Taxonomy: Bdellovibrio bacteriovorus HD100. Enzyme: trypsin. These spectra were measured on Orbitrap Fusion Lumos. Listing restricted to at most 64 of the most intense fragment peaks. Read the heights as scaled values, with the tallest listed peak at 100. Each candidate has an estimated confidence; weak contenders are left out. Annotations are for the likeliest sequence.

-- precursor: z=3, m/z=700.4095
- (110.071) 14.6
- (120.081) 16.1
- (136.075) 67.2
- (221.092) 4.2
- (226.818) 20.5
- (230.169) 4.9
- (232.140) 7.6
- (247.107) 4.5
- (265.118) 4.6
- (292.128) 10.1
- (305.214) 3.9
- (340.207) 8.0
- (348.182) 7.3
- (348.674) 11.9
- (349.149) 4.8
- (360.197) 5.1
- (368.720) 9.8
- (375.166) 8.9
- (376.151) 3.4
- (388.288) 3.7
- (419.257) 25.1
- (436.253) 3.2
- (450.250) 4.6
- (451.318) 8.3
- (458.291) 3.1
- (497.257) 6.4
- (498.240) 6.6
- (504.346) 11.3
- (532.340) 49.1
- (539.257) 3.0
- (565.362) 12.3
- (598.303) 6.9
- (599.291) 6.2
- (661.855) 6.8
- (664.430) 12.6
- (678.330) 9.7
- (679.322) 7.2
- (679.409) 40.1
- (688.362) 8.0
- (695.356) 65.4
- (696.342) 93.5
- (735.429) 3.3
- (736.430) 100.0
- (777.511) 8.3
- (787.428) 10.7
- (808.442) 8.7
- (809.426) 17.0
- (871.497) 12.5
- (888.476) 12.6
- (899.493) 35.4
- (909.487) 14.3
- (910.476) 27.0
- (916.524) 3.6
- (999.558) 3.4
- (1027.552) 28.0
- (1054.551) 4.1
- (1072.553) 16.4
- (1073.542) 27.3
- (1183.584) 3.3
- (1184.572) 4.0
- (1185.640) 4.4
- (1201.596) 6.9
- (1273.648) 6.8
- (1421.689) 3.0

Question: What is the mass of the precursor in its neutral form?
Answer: The expression (m/z − 1.00728) × 3 evaluates to 2098.207 Da.

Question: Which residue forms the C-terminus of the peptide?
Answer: K (lysine).

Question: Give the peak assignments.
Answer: 451.32 [y1] | 565.36 [y2] | 664.43 [y3] | 777.51 [y4] | 688.36 [b3] | 787.43 [b4] | 888.48 [b5] | 1072.55 [b7] | 1185.64 [b8] | 661.86 [b9(2+)] | 1054.55 [b7-H2O] | 110.07 [imm. H] | 136.08 [imm. Y] | 305.21 [tag ion]

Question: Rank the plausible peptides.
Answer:
#1 [TMTpro]-GYYVTPSIHLVNK[TMTpro] (0.99)
Further peaks fit a co-eluting peptide: [TMTpro]-NIFGYQYTIPTHQGR (3+, m/z 700.37): 232.14 [y2] | 360.20 [y3] | 497.26 [y4] | 532.34 [b2] | 598.30 [y5] | 679.41 [b3] | 695.36 [y6] | 736.43 [b4] | 808.44 [y7] | 899.49 [b5] | 909.49 [y8] | 1027.55 [b6]